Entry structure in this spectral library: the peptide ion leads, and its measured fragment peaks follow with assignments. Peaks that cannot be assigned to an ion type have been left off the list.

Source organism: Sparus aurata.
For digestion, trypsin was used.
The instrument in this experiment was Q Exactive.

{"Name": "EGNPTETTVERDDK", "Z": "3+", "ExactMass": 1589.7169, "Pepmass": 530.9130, "mz": [129.102,130.085,147.112,169.060,171.112,172.071,181.096,187.070,199.107,203.101,231.097,262.139,283.102,381.190,429.197,430.877,482.240,500.246,533.268,537.755,546.760,588.277,597.285,636.804,645.809,646.311,662.308,761.377,862.424,963.472,1092.511,1193.561], "abundance": [85,46,91,74,65,39,28,35,33,18,19,80,100,17,17,44,46,18,18,23,34,20,63,41,81,89,32,36,26,56,33,27], "assignment": ["y1-H2O","y1-NH3","y1","b2-H2O","internal PT-CO","internal GN","internal PT-H2O","b2","internal PT","internal TT","internal TE","y2","b3-H2O","y6^2","internal PTET","y11^3","y8^2","internal VERD","y4","y9-H2O^2","y9^2","y10-H2O^2","y10^2","y11-H2O^2","y11^2","y11^2+i","y5","y6","y7","y8","y9","y10"]}
Reliability: almost certain, 99%

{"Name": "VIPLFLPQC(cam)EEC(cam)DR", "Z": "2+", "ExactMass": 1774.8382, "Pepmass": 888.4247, "mz": [175.118,185.164,213.158,310.210,358.210,471.293,547.202,570.361,782.343,868.288,1076.371,1093.395,1206.478,1353.548,1563.682], "abundance": [10,12,6,3,44,13,10,8,7,4,3,100,17,15,10], "assignment": ["y1","a2","b2","b3","internal PLF","internal IPLF","y8^2","b5","y12^2","y6","y8-NH3","y8","y9","y10","y12"]}
Reliability: almost certain, 99%